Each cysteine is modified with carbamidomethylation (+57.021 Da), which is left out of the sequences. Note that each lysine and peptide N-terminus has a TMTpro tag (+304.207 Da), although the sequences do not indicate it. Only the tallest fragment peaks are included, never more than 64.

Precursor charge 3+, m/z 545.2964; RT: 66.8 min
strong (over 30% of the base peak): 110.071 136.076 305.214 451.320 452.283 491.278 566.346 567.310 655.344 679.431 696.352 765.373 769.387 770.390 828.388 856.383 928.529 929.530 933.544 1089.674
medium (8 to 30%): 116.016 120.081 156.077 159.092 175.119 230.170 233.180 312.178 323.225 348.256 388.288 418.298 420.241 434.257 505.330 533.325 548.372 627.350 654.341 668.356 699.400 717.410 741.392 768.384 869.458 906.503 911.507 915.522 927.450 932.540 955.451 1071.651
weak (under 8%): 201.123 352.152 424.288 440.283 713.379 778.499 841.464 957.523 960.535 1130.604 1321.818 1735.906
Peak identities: 451.32 (y1 +K) | 566.35 (y2 +D) | 679.43 (y3 +L) | 778.50 (y4 +V) | 452.28 (b1 +F) | 567.31 (b2 +D) | 696.35 (b3 +E) | 856.38 (b4 +C) | 955.45 (b5 +V) | 424.29 (a1) | 668.36 (a3) | 828.39 (a4) | 927.45 (a5) | 120.08 (immonium F) | 305.21 (whole tag)
Possible sequences:
  FDECVLDK | 99%
Modifications: only the fixed ones; Chemical formula: C60[13C]14H118N12[15N]4O22S; Calculated mass: 1632.8678 Da; Matched intensity: 39%; Cleavages seen: 7 of 7; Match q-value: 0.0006; Organism: Rattus norvegicus

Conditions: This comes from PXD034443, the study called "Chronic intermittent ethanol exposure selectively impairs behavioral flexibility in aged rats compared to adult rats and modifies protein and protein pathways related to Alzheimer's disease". Sample origin: Rattus norvegicus. The sample: material: hippocampus; time: aged (70 weeks old at start); tmt mix: ethanol gavage and water gavage rats; fraction: 24. The digest was prepared with trypsin. For these measurements the instrument was Q Exactive HF.